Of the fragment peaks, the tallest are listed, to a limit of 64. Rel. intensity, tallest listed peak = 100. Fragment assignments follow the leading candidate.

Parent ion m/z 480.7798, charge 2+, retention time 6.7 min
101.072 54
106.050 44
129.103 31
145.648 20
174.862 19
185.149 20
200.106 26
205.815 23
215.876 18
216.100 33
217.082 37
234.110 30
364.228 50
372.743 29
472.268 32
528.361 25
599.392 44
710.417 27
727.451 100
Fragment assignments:
  727.45 b7
  101.07 imm Q
  364.23 b7 2+
  106.05 y1
  599.39 b6
  217.08 y2-NH3
  216.10 y2-H2O
  472.27 p-NH3 2+
  234.11 y2
  710.42 b7-NH3
  200.11 int. AQ
Top candidate: KKLSAAQQS
Reliability: high
Elemental formula: C40H73N13O14; Monoisotopic mass: 959.5400 Da; Precursor error: +5.3 ppm; Matched intensity: 72%; Bond coverage: 3 of 8; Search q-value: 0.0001; Protein match: Protein-arginine kinase (mcsB, A0A1M6JZ25); Residues: 349-357; Precursor neutral mass: 959.545 Da; Order not fixed by the main ion series: K1-A6

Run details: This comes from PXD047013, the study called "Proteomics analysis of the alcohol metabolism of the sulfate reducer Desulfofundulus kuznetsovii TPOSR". Organism of origin: Desulfofundulus sp. TPOSR. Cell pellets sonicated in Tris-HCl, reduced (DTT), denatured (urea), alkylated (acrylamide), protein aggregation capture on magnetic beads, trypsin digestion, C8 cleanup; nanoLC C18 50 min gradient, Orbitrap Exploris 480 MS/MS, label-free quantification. Sample details: strain: TPOSR (DSM 110707); genome: GCF_011393055.1; material: cells; treatment: lactate (20 mM) as electron donor; time: mid-exponential phase. The protease here was trypsin. The fragmentation method was HCD, and the measurements were made on Orbitrap Exploris 480.